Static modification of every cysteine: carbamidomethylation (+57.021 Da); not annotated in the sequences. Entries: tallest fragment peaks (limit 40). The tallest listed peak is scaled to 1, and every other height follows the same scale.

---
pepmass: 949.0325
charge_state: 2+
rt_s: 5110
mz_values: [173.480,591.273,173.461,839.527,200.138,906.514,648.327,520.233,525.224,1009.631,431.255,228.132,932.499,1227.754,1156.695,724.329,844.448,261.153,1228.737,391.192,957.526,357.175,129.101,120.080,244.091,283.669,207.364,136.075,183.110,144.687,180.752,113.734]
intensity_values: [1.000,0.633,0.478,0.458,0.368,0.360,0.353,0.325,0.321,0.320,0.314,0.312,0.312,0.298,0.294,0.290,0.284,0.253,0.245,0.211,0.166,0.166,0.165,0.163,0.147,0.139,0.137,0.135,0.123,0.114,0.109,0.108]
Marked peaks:
261.15,y2
431.26,y4
839.53,y8
1009.63,y10
1156.70,y11
228.13,b2
357.18,b3
129.10,y1-H2O
525.22,b5-NH3
200.14,a2
120.08,immonium F
Top candidate: QVENAQAFGLPVIVAVNK
Match probability: 90%
Modifications: none
Chemical formula: C86H141N23O25
Calculated mass: 1896.0469 Da
Precursor error: +1.9 ppm
Intensity explained: 34%
Bond coverage: 7 of 17
Observed mass: 1896.050 Da
Residues whose order the peaks leave open: Q1-V2, N4-A7, G9-L10, P11-V14, A15-V16, N17-K18

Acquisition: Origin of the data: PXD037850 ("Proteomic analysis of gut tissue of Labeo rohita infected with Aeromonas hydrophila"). Taxonomy: Labeo rohita. The sample: material: intestine tissue; treatment: vehicle (PBS injection); time: 48 hours post infection. The proteins underwent trypsin digestion. MS instrument: Orbitrap Fusion | fragmentation: HCD.